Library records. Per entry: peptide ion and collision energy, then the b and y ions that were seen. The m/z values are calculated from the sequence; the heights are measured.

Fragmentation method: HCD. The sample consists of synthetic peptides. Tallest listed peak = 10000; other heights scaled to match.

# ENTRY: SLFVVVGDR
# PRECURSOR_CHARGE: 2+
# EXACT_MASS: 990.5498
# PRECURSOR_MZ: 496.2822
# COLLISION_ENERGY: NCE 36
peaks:
175.119 = 3201 y1 / 201.123 = 4099 b2 / 290.146 = 200 y2
347.167 = 2000 y3 / 348.192 = 2600 b3 / 446.236 = 4299 y4
545.304 = 10000 y5 / 644.373 = 6299 y6 / 791.441 = 6802 y7

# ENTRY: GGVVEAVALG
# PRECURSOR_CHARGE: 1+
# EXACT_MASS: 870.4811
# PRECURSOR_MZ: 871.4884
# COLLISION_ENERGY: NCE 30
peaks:
189.123 = 800 y2 / 214.119 = 3000 b3 / 260.160 = 400 y3
313.187 = 3201 b4 / 359.229 = 100 y4 / 442.230 = 2200 b5
513.267 = 10000 b6 / 612.335 = 3799 b7 / 683.372 = 5298 b8
796.456 = 900 b9

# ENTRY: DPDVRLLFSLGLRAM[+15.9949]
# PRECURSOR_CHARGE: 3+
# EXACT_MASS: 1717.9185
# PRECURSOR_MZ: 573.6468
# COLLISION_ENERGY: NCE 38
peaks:
166.053 = 800 y1 / 213.087 = 1000 b2 / 237.090 = 400 y2
292.145 = 700 b5++ / 328.114 = 800 b3 / 338.694 = 200 y6++
348.687 = 700 b6++ / 393.191 = 800 y3 / 405.229 = 600 b7++
427.182 = 200 b4 / 478.764 = 300 b8++ / 506.276 = 1100 y4
522.280 = 100 b9++ / 563.297 = 10000 y5 / 583.283 = 1000 b5
646.879 = 300 y11++ / 676.381 = 2400 y6 / 696.367 = 2200 b6
753.927 = 1200 y13++ / 763.413 = 2800 y7 / 802.453 = 100 y14++
809.452 = 2200 b7 / 910.482 = 1500 y8 / 956.520 = 700 b8
1043.552 = 1100 b9

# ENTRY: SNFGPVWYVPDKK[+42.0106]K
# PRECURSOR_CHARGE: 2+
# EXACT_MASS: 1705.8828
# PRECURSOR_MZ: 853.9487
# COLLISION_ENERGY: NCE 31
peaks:
147.113 = 400 y1 / 202.082 = 3000 b2 / 317.218 = 1801 y2
349.151 = 500 b3 / 406.172 = 400 b4 / 445.313 = 1700 y3
553.306 = 500 y8++ / 560.340 = 400 y4 / 602.293 = 400 b6
602.840 = 100 y9++ / 651.366 = 1200 y10++ / 657.393 = 10000 y5
679.877 = 900 y11++ / 753.411 = 600 y12++ / 756.461 = 2800 y6
788.373 = 400 b7 / 919.525 = 3301 y7 / 951.436 = 100 b8
1050.504 = 300 b9 / 1105.604 = 3601 y8 / 1204.672 = 600 y9
1301.725 = 1600 y10 / 1358.747 = 1200 y11 / 1505.815 = 300 y12

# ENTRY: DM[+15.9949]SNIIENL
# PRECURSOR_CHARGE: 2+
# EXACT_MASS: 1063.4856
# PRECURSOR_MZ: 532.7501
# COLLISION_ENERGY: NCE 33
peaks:
132.102 = 5698 y1 / 246.145 = 3501 y2 / 263.070 = 2300 b2
350.102 = 600 b3 / 375.187 = 600 y3 / 464.145 = 3501 b4
577.229 = 10000 b5 / 690.313 = 1400 b6 / 819.355 = 400 b7

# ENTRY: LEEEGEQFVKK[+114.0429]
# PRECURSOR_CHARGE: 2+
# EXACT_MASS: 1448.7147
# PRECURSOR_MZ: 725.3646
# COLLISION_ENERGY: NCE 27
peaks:
243.134 = 9302 b2 / 261.156 = 4900 y1 / 372.177 = 3601 b3
389.251 = 10000 y2 / 446.748 = 100 y6++ / 475.259 = 300 y7++
488.319 = 3301 y3 / 501.219 = 1899 b4 / 539.780 = 300 y8++
558.241 = 500 b5 / 595.290 = 2500 b10++ / 604.301 = 3101 y9++
635.388 = 4800 y4 / 668.823 = 3000 y10++ / 687.283 = 1100 b6
763.446 = 3601 y5 / 815.342 = 1200 b7 / 892.489 = 1899 y6
949.510 = 9302 y7 / 962.410 = 1500 b8 / 1061.479 = 2100 b9
1078.553 = 4900 y8 / 1189.573 = 1700 b10 / 1207.595 = 7300 y9
1336.638 = 1000 y10

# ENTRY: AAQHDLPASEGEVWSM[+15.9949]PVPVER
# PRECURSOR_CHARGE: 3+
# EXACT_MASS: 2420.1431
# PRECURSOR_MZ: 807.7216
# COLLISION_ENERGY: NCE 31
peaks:
143.081 = 200 b2 / 175.119 = 1600 y1 / 271.140 = 100 b3
304.162 = 500 y2 / 348.706 = 200 y6++ / 367.185 = 100 b7++
408.199 = 500 b4 / 422.223 = 500 y7++ / 446.220 = 200 b9++
500.283 = 5698 y4 / 510.741 = 200 b10++ / 523.226 = 1899 b5
539.252 = 900 b11++ / 558.779 = 200 y9++ / 599.351 = 300 y5
603.773 = 1000 b12++ / 608.313 = 700 y10++ / 636.310 = 4700 b6
653.307 = 400 b13++ / 696.404 = 10000 y6 / 733.363 = 400 b7
746.347 = 300 b14++ / 804.400 = 1200 b8 / 843.439 = 1500 y7
891.432 = 500 b9 / 930.471 = 3000 y8 / 1020.474 = 800 b10
1077.496 = 600 b11 / 1116.551 = 1400 y9 / 1206.539 = 2900 b12
1215.619 = 200 y10 / 1305.607 = 2200 b13 / 1491.686 = 300 b14

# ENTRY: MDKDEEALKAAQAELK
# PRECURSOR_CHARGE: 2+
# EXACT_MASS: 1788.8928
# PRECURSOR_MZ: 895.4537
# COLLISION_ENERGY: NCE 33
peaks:
147.113 = 5000 y1 / 247.075 = 1250 b2 / 260.197 = 10000 y2
389.239 = 2500 y3 / 460.277 = 3750 y4 / 490.197 = 6665 b4
588.335 = 2084 y5 / 619.239 = 3750 b5 / 650.859 = 1250 y12++
659.372 = 5415 y6 / 665.819 = 417 b12++ / 701.338 = 833 b13++
708.372 = 1666 y13++ / 730.409 = 8750 y7 / 748.282 = 2917 b6
765.859 = 2500 b14++ / 772.420 = 8750 y14++ / 819.319 = 3750 b7
822.401 = 1666 b15++ / 829.933 = 3333 y15++ / 858.504 = 8750 y8
932.403 = 5415 b8 / 971.588 = 5415 y9 / 1042.625 = 6250 y10
1060.498 = 2084 b9 / 1131.535 = 1666 b10 / 1171.668 = 3333 y11
1202.572 = 1666 b11 / 1300.711 = 3333 y12 / 1330.631 = 833 b12
1401.668 = 833 b13 / 1415.738 = 3333 y13 / 1530.710 = 2084 b14

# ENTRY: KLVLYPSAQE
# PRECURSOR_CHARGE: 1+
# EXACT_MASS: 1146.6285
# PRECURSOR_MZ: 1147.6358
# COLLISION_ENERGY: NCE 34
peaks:
242.186 = 600 b2 / 276.119 = 1200 y2 / 341.255 = 1500 b3
347.156 = 800 y3 / 434.188 = 400 y4 / 454.339 = 2200 b4
531.241 = 10000 y5 / 617.402 = 7500 b5 / 694.304 = 3899 y6
714.455 = 400 b6 / 801.487 = 300 b7 / 807.388 = 300 y7
872.524 = 800 b8 / 1000.583 = 500 b9

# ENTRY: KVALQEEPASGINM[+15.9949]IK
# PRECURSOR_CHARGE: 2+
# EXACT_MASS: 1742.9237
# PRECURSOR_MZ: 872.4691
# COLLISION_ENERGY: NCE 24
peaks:
147.113 = 900 y1 / 228.171 = 700 b2 / 260.197 = 1000 y2
299.208 = 1200 b3 / 412.292 = 1600 b4 / 521.275 = 1801 y4
540.350 = 1600 b5 / 669.393 = 2700 b6 / 691.381 = 900 y6
723.369 = 700 y13++ / 742.874 = 3401 b14++ / 758.887 = 1000 y14++
798.436 = 5801 b7 / 799.416 = 1899 b15++ / 808.422 = 1500 y15++
946.503 = 10000 y9 / 966.525 = 800 b9 / 1053.557 = 700 b10
1075.545 = 3601 y10 / 1204.588 = 3999 y11 / 1223.663 = 1200 b12
1332.646 = 3201 y12 / 1337.706 = 800 b13 / 1445.730 = 1801 y13
1516.768 = 2300 y14 / 1597.825 = 800 b15

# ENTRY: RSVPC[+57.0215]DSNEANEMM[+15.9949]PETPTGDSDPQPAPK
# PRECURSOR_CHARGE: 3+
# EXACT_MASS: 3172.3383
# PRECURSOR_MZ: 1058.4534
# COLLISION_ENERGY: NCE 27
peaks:
244.166 = 1774 y2 / 343.209 = 5483 b3 / 412.255 = 2581 y4
523.222 = 645 b9++ / 605.291 = 2903 y12++ / 637.367 = 8389 y6
655.815 = 1451 y13++ / 680.283 = 5483 b12++ / 715.319 = 1290 b6
768.862 = 4194 y15++ / 819.321 = 968 b14++ / 839.426 = 968 y8
842.380 = 484 y16++ / 916.394 = 484 b8 / 1011.474 = 1774 y10
1045.437 = 1129 b9 / 1112.522 = 645 y11 / 1116.474 = 1936 b10
1209.575 = 10000 y12 / 1230.517 = 968 b11 / 1310.622 = 2419 y13
1359.559 = 1936 b12 / 1490.600 = 1290 b13 / 1536.718 = 6934 y15
1637.635 = 4355 b14

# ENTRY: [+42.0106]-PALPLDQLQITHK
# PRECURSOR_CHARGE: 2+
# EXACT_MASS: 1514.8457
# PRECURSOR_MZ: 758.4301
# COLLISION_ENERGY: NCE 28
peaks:
147.113 = 300 y1 / 211.108 = 8901 b2 / 284.172 = 300 y2
324.192 = 2600 b3 / 385.219 = 600 y3 / 421.245 = 200 b4
498.303 = 400 y4 / 548.311 = 100 y9++ / 596.838 = 7100 y10++
626.362 = 500 y5 / 653.380 = 1300 y11++ / 739.446 = 200 y6
867.505 = 400 y7 / 890.498 = 200 b8 / 982.532 = 800 y8
1095.616 = 500 y9 / 1192.668 = 10000 y10 / 1305.753 = 200 y11
1376.790 = 200 y12

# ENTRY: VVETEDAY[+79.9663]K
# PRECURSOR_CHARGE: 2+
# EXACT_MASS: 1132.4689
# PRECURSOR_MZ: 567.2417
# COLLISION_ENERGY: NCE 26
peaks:
147.113 = 300 y1 / 199.144 = 6602 b2 / 328.187 = 1000 b3
390.142 = 800 y2 / 429.234 = 400 b4 / 461.180 = 1000 y3
468.173 = 500 y7++ / 517.708 = 800 y8++ / 576.207 = 1801 y4
705.249 = 1300 y5 / 806.297 = 5000 y6 / 935.339 = 10000 y7
1034.408 = 1500 y8

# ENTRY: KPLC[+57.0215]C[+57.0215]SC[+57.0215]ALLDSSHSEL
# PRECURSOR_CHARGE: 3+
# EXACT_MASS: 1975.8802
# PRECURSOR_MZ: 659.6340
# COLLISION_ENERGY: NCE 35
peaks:
132.102 = 2683 y1 / 226.155 = 1098 b2 / 330.153 = 244 y6++
339.239 = 1586 b3 / 348.177 = 366 y3 / 373.670 = 366 b6++
444.209 = 732 y8++ / 453.685 = 854 b7++ / 485.235 = 5000 y4
489.204 = 1219 b8++ / 499.270 = 1586 b4 / 545.746 = 488 b9++
572.267 = 1708 y5 / 659.300 = 4634 y6 / 746.332 = 1830 b6
774.326 = 8052 y7 / 815.363 = 2074 b14++ / 887.411 = 6587 y8
906.363 = 2439 b7 / 977.400 = 10000 b8 / 1000.495 = 1586 y9
1071.532 = 488 y10 / 1090.484 = 4756 b9